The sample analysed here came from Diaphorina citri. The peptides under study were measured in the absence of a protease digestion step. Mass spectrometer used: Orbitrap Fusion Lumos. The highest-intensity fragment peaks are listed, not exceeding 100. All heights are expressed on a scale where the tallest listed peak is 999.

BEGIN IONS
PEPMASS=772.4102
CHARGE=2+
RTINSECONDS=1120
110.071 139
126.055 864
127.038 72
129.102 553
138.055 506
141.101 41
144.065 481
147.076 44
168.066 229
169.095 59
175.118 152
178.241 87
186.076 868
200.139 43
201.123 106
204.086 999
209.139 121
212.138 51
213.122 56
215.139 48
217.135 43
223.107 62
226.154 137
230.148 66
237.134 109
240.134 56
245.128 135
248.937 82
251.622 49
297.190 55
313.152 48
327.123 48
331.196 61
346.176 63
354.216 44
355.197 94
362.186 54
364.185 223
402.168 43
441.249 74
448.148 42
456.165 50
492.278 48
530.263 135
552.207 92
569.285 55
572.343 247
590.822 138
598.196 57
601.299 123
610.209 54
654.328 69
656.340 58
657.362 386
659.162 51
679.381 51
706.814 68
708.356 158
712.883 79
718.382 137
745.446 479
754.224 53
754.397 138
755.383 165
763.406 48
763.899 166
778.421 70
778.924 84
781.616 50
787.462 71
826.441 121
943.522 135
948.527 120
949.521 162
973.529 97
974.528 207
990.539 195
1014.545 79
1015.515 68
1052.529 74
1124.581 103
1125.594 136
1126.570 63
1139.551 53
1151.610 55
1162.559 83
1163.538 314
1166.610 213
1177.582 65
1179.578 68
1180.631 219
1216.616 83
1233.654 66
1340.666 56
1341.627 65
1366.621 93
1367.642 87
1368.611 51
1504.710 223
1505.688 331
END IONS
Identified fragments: 364.185 y3 +PFT, 492.278 y4 +K, 718.382 y6 +PE, 943.522 y8 +PK, 1014.545 y9 +A, 1216.616 y11 +SD, 708.356 y13^2 +AQ, 200.139 b2 +KA, 530.263 b5 +QSD, 601.299 b6 +A, 826.441 b8 +PK, 1052.529 b10 +PE, 1180.631 b11 +K, 590.822 b11^2, 712.883 b13^2 +PF, 346.176 y3-18, 763.406 prec-18^2, 763.899 prec-17^2
Leading candidate: KAQSDAPKPEKPFT, probability 0.90
Modifications: none | Bonds covered: 9 of 13 | Protein: STI1 domain-containing protein (LOC103507510, A0A1S3CZD9) | Residues: 50-63 | Taxon: Diaphorina citri | Stretches of unproven order: S4-D5, P7-K8, P9-E10, P12-F13